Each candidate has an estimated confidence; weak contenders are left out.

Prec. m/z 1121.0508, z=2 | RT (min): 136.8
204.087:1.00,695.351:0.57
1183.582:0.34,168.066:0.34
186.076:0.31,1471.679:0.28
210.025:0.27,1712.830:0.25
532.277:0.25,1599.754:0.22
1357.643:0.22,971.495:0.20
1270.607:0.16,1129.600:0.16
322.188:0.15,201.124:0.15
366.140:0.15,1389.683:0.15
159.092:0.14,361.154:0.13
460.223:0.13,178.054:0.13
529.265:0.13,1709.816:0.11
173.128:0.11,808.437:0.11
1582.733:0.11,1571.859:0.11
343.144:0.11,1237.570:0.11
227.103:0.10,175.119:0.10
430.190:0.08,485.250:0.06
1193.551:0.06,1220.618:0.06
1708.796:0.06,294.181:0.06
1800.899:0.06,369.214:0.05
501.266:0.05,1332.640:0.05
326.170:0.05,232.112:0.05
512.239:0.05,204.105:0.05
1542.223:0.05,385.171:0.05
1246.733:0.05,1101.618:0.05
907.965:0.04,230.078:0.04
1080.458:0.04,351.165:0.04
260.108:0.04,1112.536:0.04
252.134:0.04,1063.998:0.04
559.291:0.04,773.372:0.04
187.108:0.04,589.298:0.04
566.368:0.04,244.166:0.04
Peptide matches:
1. SLDNVLQNSSPDYLPFEFR 99%
Modified residues: none; Molecular formula: C101H149N25O33; Error: +5.4 ppm; Backbone bonds with an ion: 11 of 18; Observed mass: 2240.087 Da
Annotation:
- y1 +R, 175.119
- y2 +F, 322.188
- y5 +PFE, 695.351
- y6 +L, 808.437
- y9 +PDY, 1183.582
- y11 +SS, 1357.643
- y12 +N, 1471.679
- y13 +Q, 1599.754
- y14 +L, 1712.830
- b2 +SL, 201.124
- b4 +DN, 430.190
- b5 +V, 529.265
- y13-NH3, 1582.733
- b5-NH3, 512.239
- a2, 173.128
- a5, 501.266
- precursor-NH3++, 1112.536

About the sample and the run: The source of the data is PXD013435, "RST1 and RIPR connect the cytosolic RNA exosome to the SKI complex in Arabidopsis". Species: Arabidopsis thaliana. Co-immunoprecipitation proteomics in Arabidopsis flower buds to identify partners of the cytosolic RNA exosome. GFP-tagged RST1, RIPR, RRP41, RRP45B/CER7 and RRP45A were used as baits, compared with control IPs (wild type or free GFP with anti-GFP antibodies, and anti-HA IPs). Experimental condition: strain: Col-0; material: flower buds. Digested with trypsin. Run on Q Exactive.